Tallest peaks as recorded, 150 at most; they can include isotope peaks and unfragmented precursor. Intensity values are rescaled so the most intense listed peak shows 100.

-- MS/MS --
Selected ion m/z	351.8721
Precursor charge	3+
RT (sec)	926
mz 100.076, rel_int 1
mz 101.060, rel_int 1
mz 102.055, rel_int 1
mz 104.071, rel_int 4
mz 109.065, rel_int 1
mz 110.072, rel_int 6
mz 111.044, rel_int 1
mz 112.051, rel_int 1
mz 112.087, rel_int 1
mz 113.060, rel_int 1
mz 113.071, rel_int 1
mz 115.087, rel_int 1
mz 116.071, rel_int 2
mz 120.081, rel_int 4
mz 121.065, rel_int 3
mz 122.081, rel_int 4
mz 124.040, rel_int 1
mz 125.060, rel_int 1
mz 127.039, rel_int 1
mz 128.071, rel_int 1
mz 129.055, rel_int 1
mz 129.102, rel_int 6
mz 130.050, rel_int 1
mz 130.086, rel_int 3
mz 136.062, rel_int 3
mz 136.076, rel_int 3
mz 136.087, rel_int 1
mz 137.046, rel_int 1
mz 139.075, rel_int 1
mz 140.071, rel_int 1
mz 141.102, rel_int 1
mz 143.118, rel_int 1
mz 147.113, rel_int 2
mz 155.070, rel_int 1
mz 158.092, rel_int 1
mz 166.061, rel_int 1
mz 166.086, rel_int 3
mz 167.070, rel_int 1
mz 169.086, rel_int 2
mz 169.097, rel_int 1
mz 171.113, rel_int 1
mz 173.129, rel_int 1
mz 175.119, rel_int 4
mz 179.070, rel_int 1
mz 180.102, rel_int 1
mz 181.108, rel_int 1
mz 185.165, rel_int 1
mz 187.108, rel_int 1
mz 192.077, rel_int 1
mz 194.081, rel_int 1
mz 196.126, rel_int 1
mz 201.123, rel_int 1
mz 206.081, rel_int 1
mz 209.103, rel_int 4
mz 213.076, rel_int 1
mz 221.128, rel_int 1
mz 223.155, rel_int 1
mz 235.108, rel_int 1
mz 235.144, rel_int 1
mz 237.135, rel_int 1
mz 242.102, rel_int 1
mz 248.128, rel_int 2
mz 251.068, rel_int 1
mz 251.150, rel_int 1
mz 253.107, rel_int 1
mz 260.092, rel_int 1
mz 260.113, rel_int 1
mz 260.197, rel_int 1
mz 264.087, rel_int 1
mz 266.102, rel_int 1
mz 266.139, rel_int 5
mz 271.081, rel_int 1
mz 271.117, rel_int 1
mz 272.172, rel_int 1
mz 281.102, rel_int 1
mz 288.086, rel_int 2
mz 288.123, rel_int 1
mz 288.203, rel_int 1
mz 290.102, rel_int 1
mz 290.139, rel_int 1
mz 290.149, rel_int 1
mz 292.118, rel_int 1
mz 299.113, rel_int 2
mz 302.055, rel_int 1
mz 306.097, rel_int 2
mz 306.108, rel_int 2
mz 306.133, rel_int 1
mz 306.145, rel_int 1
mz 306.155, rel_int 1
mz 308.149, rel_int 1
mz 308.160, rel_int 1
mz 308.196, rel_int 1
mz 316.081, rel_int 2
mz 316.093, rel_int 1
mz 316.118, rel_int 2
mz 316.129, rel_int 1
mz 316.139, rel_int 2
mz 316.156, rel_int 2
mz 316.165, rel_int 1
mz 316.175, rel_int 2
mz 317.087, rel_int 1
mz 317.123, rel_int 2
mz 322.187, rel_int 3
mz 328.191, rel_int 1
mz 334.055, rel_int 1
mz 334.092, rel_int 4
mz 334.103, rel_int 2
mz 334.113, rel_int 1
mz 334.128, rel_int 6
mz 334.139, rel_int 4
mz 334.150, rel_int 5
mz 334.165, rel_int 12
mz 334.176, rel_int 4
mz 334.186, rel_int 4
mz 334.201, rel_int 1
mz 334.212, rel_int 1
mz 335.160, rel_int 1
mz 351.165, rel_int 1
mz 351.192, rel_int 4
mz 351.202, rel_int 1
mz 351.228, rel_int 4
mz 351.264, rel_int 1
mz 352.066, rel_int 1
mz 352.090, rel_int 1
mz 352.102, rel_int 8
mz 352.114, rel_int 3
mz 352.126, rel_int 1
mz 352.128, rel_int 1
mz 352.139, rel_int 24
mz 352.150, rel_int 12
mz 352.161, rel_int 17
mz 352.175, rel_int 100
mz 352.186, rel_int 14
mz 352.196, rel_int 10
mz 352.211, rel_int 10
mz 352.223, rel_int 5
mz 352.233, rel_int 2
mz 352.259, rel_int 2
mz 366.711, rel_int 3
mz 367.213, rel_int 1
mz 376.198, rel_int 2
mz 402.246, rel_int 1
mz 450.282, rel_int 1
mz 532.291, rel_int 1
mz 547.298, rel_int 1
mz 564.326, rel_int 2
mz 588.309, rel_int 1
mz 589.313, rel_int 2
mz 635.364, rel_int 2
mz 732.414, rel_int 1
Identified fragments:
| m/z | ion |
|---|---|
| 147.113 | y1 |
| 450.282 | y3 |
| 564.326 | y4 |
| 635.364 | y5 |
| 732.414 | y6 |
| 366.711 | y6^2 |
| 328.191 | y8^3 |
| 209.103 | b2 |
| 322.187 | b3 |
| 376.198 | b7^2 |
| 129.102 | y1-18 |
| 130.086 | y1-17 |
| 547.298 | y4-17 |
| 181.108 | a2 |
| 110.072 | imm. H |
| 112.087 | imm. R-17 |
| 120.081 | imm. F |
| 367.213 | y6^2 iso1 |
Proposed sequence: AHLPANFRK (confidence 99%)
Formula: C48H76N16O11
Precursor error: +6.2 ppm
Intensity explained: 10%
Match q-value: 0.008
Residues the ladder does not order: none

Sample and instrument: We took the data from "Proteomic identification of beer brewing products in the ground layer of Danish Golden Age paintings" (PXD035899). Sample details: material: painting ground layer (canvas). Proteins were cut into peptides with trypsin. The fragmentation method was HCD, and the measurements were made on Q Exactive HF.